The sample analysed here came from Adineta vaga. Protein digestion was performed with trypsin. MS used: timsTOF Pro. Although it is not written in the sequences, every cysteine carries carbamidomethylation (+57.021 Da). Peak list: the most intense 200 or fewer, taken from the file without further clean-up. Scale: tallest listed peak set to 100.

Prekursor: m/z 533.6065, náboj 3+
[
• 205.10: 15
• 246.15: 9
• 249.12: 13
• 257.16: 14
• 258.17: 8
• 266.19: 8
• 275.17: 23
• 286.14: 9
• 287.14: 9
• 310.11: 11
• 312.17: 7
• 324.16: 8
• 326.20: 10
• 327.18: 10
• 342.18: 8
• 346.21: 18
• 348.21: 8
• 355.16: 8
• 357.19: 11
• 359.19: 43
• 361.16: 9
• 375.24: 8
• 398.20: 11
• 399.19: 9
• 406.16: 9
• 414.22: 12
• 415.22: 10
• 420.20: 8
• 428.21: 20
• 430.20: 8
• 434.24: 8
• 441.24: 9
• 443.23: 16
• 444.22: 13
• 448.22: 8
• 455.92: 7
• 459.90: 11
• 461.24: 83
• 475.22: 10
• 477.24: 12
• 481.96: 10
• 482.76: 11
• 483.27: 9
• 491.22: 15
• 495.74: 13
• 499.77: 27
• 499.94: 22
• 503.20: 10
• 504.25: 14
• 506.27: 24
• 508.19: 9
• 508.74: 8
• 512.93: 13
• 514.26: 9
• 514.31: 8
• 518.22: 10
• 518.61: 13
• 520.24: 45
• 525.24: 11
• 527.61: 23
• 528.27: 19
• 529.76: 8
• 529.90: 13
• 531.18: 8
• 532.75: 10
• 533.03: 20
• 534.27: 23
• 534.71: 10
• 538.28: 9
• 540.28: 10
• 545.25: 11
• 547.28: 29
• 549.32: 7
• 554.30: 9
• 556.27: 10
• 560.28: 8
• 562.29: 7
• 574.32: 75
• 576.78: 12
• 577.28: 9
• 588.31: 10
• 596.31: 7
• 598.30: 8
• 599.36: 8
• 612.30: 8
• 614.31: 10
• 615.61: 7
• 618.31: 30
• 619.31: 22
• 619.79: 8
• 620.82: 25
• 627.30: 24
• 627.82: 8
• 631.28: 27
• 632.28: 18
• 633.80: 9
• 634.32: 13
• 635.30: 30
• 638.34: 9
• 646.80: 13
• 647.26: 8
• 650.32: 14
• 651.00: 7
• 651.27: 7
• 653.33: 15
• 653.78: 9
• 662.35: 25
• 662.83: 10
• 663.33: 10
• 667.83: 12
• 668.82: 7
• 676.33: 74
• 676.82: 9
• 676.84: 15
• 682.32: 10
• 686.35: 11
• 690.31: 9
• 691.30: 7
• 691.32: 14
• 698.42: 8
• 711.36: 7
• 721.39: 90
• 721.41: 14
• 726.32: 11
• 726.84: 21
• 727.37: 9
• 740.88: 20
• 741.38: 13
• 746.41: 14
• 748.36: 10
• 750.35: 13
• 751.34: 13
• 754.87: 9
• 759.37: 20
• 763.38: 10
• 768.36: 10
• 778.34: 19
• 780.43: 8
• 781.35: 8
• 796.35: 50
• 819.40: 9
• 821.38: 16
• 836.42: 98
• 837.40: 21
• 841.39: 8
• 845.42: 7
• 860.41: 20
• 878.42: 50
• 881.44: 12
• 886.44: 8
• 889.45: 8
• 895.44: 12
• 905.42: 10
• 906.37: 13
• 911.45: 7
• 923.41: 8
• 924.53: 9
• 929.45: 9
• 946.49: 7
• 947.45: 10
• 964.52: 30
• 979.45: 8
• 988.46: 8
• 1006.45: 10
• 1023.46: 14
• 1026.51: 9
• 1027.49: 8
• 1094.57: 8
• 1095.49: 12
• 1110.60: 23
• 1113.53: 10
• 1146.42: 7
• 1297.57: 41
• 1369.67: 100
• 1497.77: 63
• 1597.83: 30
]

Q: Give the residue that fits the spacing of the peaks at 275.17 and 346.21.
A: Gap: 71.04 | Match: alanine (A) | Residue mass: 71.04

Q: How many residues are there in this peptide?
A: A total of 13 residues.

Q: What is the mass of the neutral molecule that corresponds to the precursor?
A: Result 1597.798 Da; calc: (m/z − 1.00728) × 3.

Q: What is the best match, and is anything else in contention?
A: TKEFEKDFIDAQK
How sure: 0.99

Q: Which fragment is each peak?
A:
257.16	y2-H2O
275.17	y2
346.21	y3
359.19	b3
406.16	internal-EFE
443.23	y4-H2O
444.22	y4-NH3
461.24	y4
482.76	y8 2+
504.25	b8-H2O 2+
506.27	b4
520.24	internal-FEKD
527.61	p-H2O 3+
538.28	y9-H2O 2+
547.28	y9 2+
574.32	y5
612.30	y10-NH3 2+
618.31	b10-H2O 2+
620.82	y10 2+
627.30	b10 2+
635.30	b5
662.83	b11 2+
676.33	y11-H2O 2+
676.82	y11-NH3 2+
721.39	y6
740.88	y12-NH3 2+
741.38	y12-NH3 2+ 13C
819.40	y7-NH3
836.42	y7
860.41	b7-H2O
878.42	b7
946.49	y8-H2O
964.52	y8
1369.67	y11
1497.77	y12

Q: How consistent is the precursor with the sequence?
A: The calculated value is m/z 533.6069, and the resulting error is -0.7 ppm.

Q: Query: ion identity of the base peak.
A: m/z 1369.67, ion y11, the last 11 residues (EFEKDFIDAQK), charge 1+.

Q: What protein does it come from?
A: F-BAR domain-containing protein (QVE165_LOCUS3271, A0A813RLL1, Adineta steineri), residues 154 to 166; it is shared, with other genes numbering 3.